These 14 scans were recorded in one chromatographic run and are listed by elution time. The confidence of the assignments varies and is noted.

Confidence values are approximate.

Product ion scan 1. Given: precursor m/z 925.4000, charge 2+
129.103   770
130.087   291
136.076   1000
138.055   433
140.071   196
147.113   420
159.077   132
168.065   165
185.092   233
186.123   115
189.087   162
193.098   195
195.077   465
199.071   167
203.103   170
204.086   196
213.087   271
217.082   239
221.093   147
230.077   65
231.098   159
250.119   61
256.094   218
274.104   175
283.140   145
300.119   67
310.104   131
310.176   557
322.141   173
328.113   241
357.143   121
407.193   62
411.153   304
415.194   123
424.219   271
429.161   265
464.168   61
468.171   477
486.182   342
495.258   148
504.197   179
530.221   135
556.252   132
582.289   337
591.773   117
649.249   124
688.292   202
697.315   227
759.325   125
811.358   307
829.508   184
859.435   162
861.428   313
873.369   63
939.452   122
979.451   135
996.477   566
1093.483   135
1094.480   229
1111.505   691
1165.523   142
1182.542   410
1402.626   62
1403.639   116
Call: ETDTGYAN[Deamidated]GKNDSANYK via the M+1 peak, probability 0.90
PTMs: deamidation on N8
Intensity explained: 72%
Protein match: Peptide methionine sulfoxide reductase MsrA (msrA, Q73PT7)
Peak labels: {"136.076": "imm. Y", "129.103": "y1-H2O", "1111.505": "y10", "996.477": "y9", "310.176": "y2", "147.113": "y1", "1182.542": "y11", "486.182": "b5-H2O", "582.289": "y5", "811.358": "y7", "130.087": "y1-NH3", "424.219": "y3", "213.087": "b2-H2O", "429.161": "b4-H2O", "328.113": "b3-H2O", "217.082": "int(TD)", "1094.480": "y10-NH3", "697.315": "y6", "256.094": "int(DTG-H2O)", "193.098": "int(GY-CO)", "504.197": "b5", "274.104": "int(DTG)", "322.141": "int(TGY)", "203.103": "a2", "199.071": "int(TD-H2O)", "189.087": "int(TD-CO)", "231.098": "b2", "495.258": "y4", "221.093": "int(GY)", "1165.523": "y11-NH3", "1093.483": "y10-H2O", "979.451": "y9-NH3", "556.252": "y10++", "159.077": "int(TG)", "649.249": "b6-H2O", "415.194": "int(N[Deamidated]GKN)", "939.452": "y8", "591.773": "y11++", "1403.639": "y13 isotope", "186.123": "int(GK)", "230.077": "int(ND)", "1402.626": "y13", "407.193": "y3-NH3"}

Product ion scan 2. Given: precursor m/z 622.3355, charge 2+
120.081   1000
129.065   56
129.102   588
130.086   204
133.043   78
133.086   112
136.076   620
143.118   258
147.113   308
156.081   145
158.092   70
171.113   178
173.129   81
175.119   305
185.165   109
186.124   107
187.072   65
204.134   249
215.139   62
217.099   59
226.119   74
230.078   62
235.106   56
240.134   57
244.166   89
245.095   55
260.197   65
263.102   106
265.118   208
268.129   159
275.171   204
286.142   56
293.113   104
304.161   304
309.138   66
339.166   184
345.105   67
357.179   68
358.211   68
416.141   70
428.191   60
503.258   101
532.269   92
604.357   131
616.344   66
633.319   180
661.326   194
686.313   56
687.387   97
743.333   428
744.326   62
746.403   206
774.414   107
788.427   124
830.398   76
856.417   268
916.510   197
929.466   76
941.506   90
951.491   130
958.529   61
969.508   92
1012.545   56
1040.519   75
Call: [Acetyl]-RNDSVEIIAGK, probability 0.80 or none of these, probability 0.20
Peak labels: {"129.102": "y1-H2O", "743.333": "b6", "147.113": "y1", "856.417": "b7", "204.134": "y2", "130.086": "y1-NH3", "275.171": "y3", "951.491": "b8-H2O", "186.124": "y2-H2O", "969.508": "b8", "941.506": "a8", "428.191": "b3"}

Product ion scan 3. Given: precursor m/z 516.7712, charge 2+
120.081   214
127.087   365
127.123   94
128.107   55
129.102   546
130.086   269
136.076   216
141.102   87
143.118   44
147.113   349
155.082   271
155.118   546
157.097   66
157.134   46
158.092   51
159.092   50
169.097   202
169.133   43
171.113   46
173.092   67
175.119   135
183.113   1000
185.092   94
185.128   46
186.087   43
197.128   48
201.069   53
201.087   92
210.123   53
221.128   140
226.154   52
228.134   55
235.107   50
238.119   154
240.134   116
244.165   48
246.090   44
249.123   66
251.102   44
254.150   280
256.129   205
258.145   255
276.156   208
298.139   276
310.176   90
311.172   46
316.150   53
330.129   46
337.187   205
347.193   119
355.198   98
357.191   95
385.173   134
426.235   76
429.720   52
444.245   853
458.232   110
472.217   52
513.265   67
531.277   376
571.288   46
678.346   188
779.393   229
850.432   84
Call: [Delta:H(2)C(2)]-VGATFSPAEK, probability 0.90
PTMs: an acetaldehyde adduct on the N-terminus
Precursor mass error: -0.9 ppm
Intensity explained: 78%
Protein match: Major outer sheath protein (TDE_0405, F7IWF6)
Peak labels: {"183.113": "b2", "444.245": "y4", "129.102": "y1-H2O", "155.118": "a2", "531.277": "y5", "147.113": "y1", "254.150": "b3", "298.139": "int(PAE)", "155.082": "int(AT-H2O)", "130.086": "y1-NH3", "258.145": "y2-H2O", "779.393": "y7", "120.081": "imm. F", "276.156": "y2", "256.129": "int(SPA)", "337.187": "b4-H2O", "169.097": "int(PA)", "678.346": "y6", "238.119": "int(SPA-H2O)", "221.128": "int(TF-CO)", "385.173": "int(SPAE)", "347.193": "y3", "355.198": "b4", "185.092": "int(SP)", "201.087": "int(AE)", "141.102": "int(PA-CO)", "850.432": "y8", "426.235": "y4-H2O", "513.265": "y5-H2O", "173.092": "int(AT)", "157.097": "int(SP-CO)", "249.123": "int(TF)", "226.154": "a3", "235.107": "int(FS)", "571.288": "b6-H2O"}

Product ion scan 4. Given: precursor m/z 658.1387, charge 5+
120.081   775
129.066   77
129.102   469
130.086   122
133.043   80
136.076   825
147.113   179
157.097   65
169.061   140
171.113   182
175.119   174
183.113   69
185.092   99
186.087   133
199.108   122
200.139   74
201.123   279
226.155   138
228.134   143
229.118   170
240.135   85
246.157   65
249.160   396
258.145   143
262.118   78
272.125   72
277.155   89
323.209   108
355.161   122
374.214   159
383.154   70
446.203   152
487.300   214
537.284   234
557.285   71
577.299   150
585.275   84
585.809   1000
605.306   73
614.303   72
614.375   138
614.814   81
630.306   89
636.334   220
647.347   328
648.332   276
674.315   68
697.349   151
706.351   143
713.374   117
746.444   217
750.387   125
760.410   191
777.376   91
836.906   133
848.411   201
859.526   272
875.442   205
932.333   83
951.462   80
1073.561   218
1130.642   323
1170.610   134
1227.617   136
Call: YINGHKPSTQTPSFNLDITPPKAEASTNQK via the M+2 peak, probability 0.98
PTMs: none
Intensity explained: 71%
Protein match: OmpA family protein (TDE_2028, Q73L37)
Peak labels: {"585.809": "y11++", "136.076": "imm. Y", "120.081": "imm. F", "129.102": "y1-H2O", "249.160": "a2", "201.123": "int(LD-CO)", "648.332": "y6", "537.284": "y10++", "636.334": "y12++", "1073.561": "y10", "848.411": "y8", "171.113": "int(TP-CO)", "147.113": "y1", "229.118": "int(LD)", "446.203": "int(PSFN)", "697.349": "b13-H2O++", "577.299": "y5", "228.134": "int(IN)", "706.351": "b13++", "258.145": "y2-NH3", "226.155": "int(KP)", "1227.617": "b11", "1170.610": "y11", "836.906": "b15++", "750.387": "y14++", "130.086": "y1-NH3", "199.108": "int(TP)", "713.374": "b6", "323.209": "int(PPK)", "185.092": "int(PS)", "777.376": "y7", "277.155": "b2", "585.275": "b5", "262.118": "int(FN)", "200.139": "int(KA)", "605.306": "b11-H2O++", "272.125": "int(AEA)", "614.303": "b11++", "557.285": "a5", "674.315": "int(PSFNLD)", "157.097": "int(PS-CO)"}

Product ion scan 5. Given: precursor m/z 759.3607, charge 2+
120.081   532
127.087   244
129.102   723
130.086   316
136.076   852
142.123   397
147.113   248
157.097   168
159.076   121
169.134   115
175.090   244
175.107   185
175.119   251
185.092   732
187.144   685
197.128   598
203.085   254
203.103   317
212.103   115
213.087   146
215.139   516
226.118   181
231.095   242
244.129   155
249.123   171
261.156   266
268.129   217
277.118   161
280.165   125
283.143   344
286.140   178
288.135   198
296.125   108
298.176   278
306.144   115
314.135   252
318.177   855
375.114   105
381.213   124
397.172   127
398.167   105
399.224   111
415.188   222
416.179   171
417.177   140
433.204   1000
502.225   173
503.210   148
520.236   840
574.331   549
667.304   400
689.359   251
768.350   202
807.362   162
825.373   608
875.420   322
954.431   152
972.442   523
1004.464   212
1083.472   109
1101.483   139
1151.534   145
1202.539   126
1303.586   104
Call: ITTTEFGTFSN[Deamidated]GNK, probability 0.98
PTMs: deamidation on N11
Precursor mass error: +1.5 ppm
Intensity explained: 64%
Protein match: Aldose 1-epimerase (galM, Q73MZ9)
Peak labels: {"433.204": "y4", "318.177": "y3", "520.236": "y5", "185.092": "int(TT-H2O)", "129.102": "y1-H2O", "187.144": "a2", "825.373": "y8", "197.128": "b2-H2O", "120.081": "imm. F", "972.442": "y9", "215.139": "b2", "667.304": "y6", "203.103": "int(TT)", "130.086": "y1-NH3", "298.176": "b3-H2O", "261.156": "y2", "147.113": "y1", "768.350": "y7", "288.135": "int(FGT-H2O)", "175.107": "int(TT-CO)", "502.225": "y5-H2O", "416.179": "y4-NH3", "249.123": "int(TF)", "807.362": "y8-H2O", "277.118": "int(EF)", "244.129": "y2-NH3", "954.431": "y9-H2O", "503.210": "y5-NH3", "1101.483": "y10", "1202.539": "y11", "159.076": "int(GT)", "306.144": "int(FGT)", "399.224": "b4-H2O", "1083.472": "y10-H2O", "1303.586": "y12"}

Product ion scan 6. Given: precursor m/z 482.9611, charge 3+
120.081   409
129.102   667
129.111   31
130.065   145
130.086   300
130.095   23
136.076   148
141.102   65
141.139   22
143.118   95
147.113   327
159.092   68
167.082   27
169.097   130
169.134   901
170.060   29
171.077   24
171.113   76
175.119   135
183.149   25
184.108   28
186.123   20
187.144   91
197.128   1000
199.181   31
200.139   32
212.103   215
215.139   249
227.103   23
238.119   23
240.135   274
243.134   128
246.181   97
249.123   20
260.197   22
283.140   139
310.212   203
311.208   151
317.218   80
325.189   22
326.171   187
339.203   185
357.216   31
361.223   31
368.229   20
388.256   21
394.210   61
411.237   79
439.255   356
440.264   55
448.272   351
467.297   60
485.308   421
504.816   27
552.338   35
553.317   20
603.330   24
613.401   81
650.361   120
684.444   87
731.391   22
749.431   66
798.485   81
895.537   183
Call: [Delta:H(2)C(2)]-LGIELPNAKPAAVK, probability 0.90
PTMs: an acetaldehyde adduct on the N-terminus
Precursor mass error: +0.6 ppm
Intensity explained: 76%
Protein match: NAD-dependent epimerase/dehydratase domain-containing protein (TDE_2401, Q73JL7)
Peak labels: {"197.128": "b2", "169.134": "a2", "129.102": "y1-H2O", "485.308": "y5", "439.255": "b4", "448.272": "y9++", "147.113": "y1", "130.086": "y1-NH3", "240.135": "int(PAA)", "215.139": "int(IE-CO)", "212.103": "int(PN)", "310.212": "b3", "339.203": "int(PAAV)", "895.537": "y9", "283.140": "int(PNA)", "169.097": "int(PA)", "243.134": "int(IE)", "246.181": "y2", "143.118": "int(GI-CO)", "684.444": "y7", "798.485": "y8", "613.401": "y6", "317.218": "y3", "411.237": "int(PNAK)", "171.113": "int(GI)", "141.102": "int(PA-CO)", "552.338": "b5", "200.139": "int(AK)", "184.108": "int(PN-CO)", "504.816": "y10++", "325.189": "int(LPN)", "388.256": "y4", "368.229": "int(AKPA)"}

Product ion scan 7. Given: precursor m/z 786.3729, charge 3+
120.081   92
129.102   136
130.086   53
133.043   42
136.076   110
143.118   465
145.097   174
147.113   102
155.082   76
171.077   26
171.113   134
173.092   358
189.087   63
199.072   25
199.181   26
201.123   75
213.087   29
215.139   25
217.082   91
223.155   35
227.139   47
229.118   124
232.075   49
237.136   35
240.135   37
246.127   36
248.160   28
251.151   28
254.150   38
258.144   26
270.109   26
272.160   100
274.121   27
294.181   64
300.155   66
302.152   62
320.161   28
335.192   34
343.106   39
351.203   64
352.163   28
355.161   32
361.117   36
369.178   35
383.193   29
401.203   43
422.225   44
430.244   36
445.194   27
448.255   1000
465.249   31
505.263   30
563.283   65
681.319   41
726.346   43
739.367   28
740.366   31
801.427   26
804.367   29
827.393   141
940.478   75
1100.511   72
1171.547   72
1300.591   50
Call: GISELDVHIDNQTESFM[Oxidation]SSTK via the M+3 peak, probability 0.80 or none of these, probability 0.20
Peak labels: {"143.118": "a2", "129.102": "y1-H2O", "171.113": "b2", "147.113": "y1", "120.081": "imm. F", "130.086": "y1-NH3", "422.225": "y4", "240.135": "b3-H2O", "369.178": "b4-H2O", "335.192": "y3", "740.366": "y7-CH4SO isotope", "465.249": "int(LDVH)", "505.263": "y5-CH4SO", "248.160": "y2", "739.367": "y7-CH4SO", "352.163": "int(DVH)", "445.194": "int(SELD)", "258.144": "b3"}

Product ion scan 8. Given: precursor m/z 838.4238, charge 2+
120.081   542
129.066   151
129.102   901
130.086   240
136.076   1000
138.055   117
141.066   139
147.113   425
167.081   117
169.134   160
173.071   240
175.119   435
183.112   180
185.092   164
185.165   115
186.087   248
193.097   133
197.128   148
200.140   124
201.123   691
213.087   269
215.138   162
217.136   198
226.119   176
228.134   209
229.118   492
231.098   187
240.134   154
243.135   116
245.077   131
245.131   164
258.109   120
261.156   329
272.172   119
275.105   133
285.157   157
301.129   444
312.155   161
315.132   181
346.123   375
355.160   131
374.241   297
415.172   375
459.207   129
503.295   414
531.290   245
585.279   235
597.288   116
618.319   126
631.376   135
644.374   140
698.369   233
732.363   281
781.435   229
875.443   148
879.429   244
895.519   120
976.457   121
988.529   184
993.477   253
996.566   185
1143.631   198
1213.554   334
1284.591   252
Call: VETEDIIEDGTVINK via the M+1 peak, probability 0.99
PTMs: none
Intensity explained: 29%
Protein match: RNA-binding protein KhpB N-terminal domain-containing protein (TDE_2682, Q73J93)
Peak labels: {"129.102": "y1-H2O", "201.123": "a2", "229.118": "b2", "147.113": "y1", "346.123": "int(TED)", "261.156": "y2", "374.241": "y3", "130.086": "y1-NH3", "988.529": "y9", "312.155": "b3-H2O", "875.443": "y8", "631.376": "y6", "459.207": "b4"}

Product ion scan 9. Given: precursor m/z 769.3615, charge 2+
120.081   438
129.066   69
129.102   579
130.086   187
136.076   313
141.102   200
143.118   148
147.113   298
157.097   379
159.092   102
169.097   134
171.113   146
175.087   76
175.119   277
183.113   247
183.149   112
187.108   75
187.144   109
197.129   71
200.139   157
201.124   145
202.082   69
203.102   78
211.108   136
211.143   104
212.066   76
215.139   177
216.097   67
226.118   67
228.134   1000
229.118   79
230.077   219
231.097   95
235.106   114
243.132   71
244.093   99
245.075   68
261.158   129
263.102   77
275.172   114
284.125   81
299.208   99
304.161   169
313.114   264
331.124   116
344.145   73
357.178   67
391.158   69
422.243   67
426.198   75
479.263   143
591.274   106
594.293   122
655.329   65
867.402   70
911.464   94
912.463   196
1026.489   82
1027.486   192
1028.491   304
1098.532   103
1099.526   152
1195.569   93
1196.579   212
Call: NN[Deamidated]TIFDQLTNDNK, probability 0.50 or N[Deamidated]NTIFDQLTNDNK, probability 0.30 or none of these, probability 0.20
Positional isomers that this scan does not fully resolve.
Peak labels (top candidate): {"129.102": "y1-H2O", "120.081": "imm. F", "147.113": "y1", "313.114": "b3-H2O", "230.077": "b2", "130.086": "y1-NH3", "261.158": "y2", "331.124": "b3", "591.274": "b5", "212.066": "b2-H2O", "426.198": "b4-H2O", "202.082": "a2"}

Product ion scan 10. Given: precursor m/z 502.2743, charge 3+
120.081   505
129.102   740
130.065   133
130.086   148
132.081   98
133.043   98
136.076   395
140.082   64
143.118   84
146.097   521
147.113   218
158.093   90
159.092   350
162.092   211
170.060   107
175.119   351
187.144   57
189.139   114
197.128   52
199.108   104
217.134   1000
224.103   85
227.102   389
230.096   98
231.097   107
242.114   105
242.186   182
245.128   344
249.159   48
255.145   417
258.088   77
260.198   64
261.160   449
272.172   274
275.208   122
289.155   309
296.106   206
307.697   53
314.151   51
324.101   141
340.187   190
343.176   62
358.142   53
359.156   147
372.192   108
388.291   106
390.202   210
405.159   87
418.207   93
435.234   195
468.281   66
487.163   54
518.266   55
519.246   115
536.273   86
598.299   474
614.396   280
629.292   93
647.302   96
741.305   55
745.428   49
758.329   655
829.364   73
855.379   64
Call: [Delta:H(2)C(2)]-VYTEQIMPELKK, probability 0.85 or none of these, probability 0.15
PTMs: an acetaldehyde adduct on the N-terminus
Precursor mass error: +0.2 ppm
Intensity explained: 29%
Protein match: Large ribosomal subunit protein uL5 (rplE, Q73PM0)
Peak labels: {"129.102": "y1-H2O", "261.160": "a2", "136.076": "imm. Y", "289.155": "b2", "147.113": "y1", "390.202": "b3", "340.187": "int(PEL)", "130.086": "y1-NH3", "359.156": "int(TEQ)", "275.208": "y2", "519.246": "b4", "372.192": "b3-H2O", "388.291": "y3", "647.302": "b5", "629.292": "b5-H2O", "468.281": "int(PELK)", "358.142": "int(MPE)", "307.697": "y5++", "745.428": "y6"}

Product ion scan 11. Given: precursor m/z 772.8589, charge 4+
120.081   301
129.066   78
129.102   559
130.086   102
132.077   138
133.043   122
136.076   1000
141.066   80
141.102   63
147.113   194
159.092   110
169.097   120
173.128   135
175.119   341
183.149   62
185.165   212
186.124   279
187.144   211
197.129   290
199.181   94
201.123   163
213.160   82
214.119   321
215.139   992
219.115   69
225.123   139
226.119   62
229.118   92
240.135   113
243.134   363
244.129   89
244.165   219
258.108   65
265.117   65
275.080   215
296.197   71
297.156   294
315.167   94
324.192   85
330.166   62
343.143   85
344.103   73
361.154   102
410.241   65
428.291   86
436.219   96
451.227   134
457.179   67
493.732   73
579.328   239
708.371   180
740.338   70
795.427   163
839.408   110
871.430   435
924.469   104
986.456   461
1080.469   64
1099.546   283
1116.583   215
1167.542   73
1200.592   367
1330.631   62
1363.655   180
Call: ELVNC[Carbamidomethyl]SLLC[Carbamidomethyl]DKDNYYTIDYEKFER via the M+1 peak, probability 0.85 or none of these, probability 0.15
PTMs: carbamidomethylation on C5 and carbamidomethylation on C9
Intensity explained: 65%
Protein match: cysteine-S-conjugate beta-lyase (TDE_2410, Q73JK8)
Peak labels: {"136.076": "imm. Y", "215.139": "a2", "986.456": "y7", "871.430": "y6", "1200.592": "y9", "243.134": "b2", "175.119": "y1", "214.119": "int(VN)", "120.081": "imm. F", "1099.546": "y8", "186.124": "int(VN-CO)", "579.328": "y4", "275.080": "int(NC[Carbamidomethyl])", "185.165": "int(LV-CO)", "1363.655": "y10", "708.371": "y5", "201.123": "int(SL)", "225.123": "b2-H2O", "173.128": "int(SL-CO)", "451.227": "y3", "133.043": "imm. C(cam)", "361.154": "int(C[Carbamidomethyl]SL)", "436.219": "y6++", "229.118": "int(ID)", "244.129": "int(DK)", "343.143": "int(C[Carbamidomethyl]SL-H2O)", "324.192": "b3-H2O", "213.160": "int(LV)", "493.732": "y7++", "265.117": "int(YT)", "330.166": "int(TID)", "226.119": "y3++"}

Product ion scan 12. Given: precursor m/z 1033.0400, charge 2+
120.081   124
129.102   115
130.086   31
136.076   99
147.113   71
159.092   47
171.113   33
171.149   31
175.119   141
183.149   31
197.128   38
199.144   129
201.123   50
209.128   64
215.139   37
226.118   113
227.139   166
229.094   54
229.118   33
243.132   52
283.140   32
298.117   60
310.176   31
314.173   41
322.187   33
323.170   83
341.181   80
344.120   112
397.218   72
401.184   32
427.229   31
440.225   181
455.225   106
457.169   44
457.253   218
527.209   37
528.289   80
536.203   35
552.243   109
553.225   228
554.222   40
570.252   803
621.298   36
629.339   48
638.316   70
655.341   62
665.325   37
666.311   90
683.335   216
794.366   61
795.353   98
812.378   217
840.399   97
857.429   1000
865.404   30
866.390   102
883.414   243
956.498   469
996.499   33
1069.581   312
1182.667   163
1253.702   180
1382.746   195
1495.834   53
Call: [Delta:H(2)C(2)]-ISNNDIEALIVPMTAPQGR, probability 0.50 or none of these, probability 0.50
Peak labels: {"857.429": "y8", "570.252": "b5", "956.498": "y9", "1069.581": "y10", "883.414": "b8", "553.225": "b5-NH3", "457.253": "y4", "812.378": "b7", "683.335": "b6", "1382.746": "y13", "440.225": "y4-NH3", "1253.702": "y12", "227.139": "b2", "1182.667": "y11", "175.119": "y1", "199.144": "a2", "226.118": "int(PQ)", "344.120": "int(NND)", "552.243": "b5-H2O", "455.225": "b4", "866.390": "b8-NH3", "795.353": "b7-NH3", "840.399": "y8-NH3", "666.311": "b6-NH3", "323.170": "b3-H2O", "528.289": "y5", "341.181": "b3", "209.128": "b2-H2O", "655.341": "a6", "794.366": "b7-H2O", "229.094": "int(NN)", "1495.834": "y14", "243.132": "int(IE)", "201.123": "int(DI-CO)", "629.339": "y6", "314.173": "int(IEA)", "197.128": "int(VP)", "665.325": "b6-H2O", "215.139": "int(IE-CO)", "996.499": "b9", "229.118": "int(DI)", "283.140": "int(PQG)", "401.184": "int(PMTA)", "427.229": "a4", "865.404": "b8-H2O"}

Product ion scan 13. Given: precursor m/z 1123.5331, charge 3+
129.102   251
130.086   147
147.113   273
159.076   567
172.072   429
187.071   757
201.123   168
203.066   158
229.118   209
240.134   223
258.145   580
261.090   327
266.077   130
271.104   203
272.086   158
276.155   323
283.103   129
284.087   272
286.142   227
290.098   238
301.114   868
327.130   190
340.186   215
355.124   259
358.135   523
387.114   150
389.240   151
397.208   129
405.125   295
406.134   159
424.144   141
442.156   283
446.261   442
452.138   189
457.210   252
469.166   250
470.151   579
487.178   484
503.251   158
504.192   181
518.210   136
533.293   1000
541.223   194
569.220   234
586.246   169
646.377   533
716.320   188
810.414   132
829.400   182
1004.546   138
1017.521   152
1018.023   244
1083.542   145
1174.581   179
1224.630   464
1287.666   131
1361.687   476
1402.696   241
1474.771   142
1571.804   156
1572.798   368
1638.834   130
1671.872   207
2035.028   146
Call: DANGEVLDSSDVMGPLEYIHGYNMIISGLEK via the M+2 peak, probability 0.99
PTMs: none
Intensity explained: 71%
Protein match: Peptidyl-prolyl cis-trans isomerase (TDE_1925, Q73LE0)
Peak labels: {"533.293": "y5", "301.114": "b3", "187.071": "b2", "258.145": "y2-H2O", "470.151": "b5-NH3", "159.076": "a2", "646.377": "y6", "358.135": "b4", "487.178": "b5", "1361.687": "y12", "1224.630": "y11", "446.261": "y4", "172.072": "int(NG)", "276.155": "y2", "405.125": "int(DSSD)", "147.113": "y1", "284.087": "b3-NH3", "129.102": "y1-H2O", "469.166": "b5-H2O", "1018.023": "y18++ isotope", "290.098": "int(DSS)", "569.220": "b6-NH3", "286.142": "int(GEV)", "340.186": "int(PLE)", "229.118": "int(EV)", "586.246": "b6", "201.123": "int(IS)", "203.066": "int(DS)", "503.251": "int(PLEY)", "272.086": "int(DSS-H2O)", "1017.521": "y18++", "389.240": "y3", "130.086": "y1-NH3", "1474.771": "y13", "1004.546": "y9", "810.414": "y14-H2O++", "283.103": "b3-H2O", "397.208": "int(GPLE)"}

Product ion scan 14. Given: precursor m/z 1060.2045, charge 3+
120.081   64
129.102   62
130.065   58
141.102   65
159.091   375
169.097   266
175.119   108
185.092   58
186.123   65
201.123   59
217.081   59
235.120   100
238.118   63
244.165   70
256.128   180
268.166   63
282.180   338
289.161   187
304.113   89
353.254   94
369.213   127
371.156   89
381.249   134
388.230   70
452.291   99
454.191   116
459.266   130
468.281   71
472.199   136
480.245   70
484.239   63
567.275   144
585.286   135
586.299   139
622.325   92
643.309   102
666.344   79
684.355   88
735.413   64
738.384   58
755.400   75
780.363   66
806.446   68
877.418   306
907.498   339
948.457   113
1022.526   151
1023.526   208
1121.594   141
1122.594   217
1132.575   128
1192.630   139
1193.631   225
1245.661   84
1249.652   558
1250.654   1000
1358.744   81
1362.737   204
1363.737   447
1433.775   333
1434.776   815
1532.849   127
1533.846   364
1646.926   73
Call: ISSSNDWLSTQETAWILLALAPHYAFDK via the M+1 peak, probability 0.85 or none of these, probability 0.15
PTMs: none
Intensity explained: 15%
Protein match: Alpha-2-macroglobulin family protein (TDE_2137, Q73KT0)
Peak labels: {"159.091": "imm. W", "877.418": "y7", "472.199": "b5-NH3", "1132.575": "y10", "948.457": "y8", "643.309": "y5", "1245.661": "y11", "1358.744": "y12", "480.245": "y4", "780.363": "y6", "120.081": "imm. F", "129.102": "y1-H2O", "201.123": "b2"}

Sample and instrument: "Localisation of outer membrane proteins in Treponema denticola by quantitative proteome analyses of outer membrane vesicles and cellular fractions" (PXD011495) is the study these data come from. Taxon: Treponema denticola ATCC 35405. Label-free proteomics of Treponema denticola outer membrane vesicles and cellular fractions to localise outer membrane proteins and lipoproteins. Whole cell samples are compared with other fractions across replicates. Conditions of this sample: strain: ATCC 35405. Protein digestion was performed with trypsin. Which instrument? Q Exactive.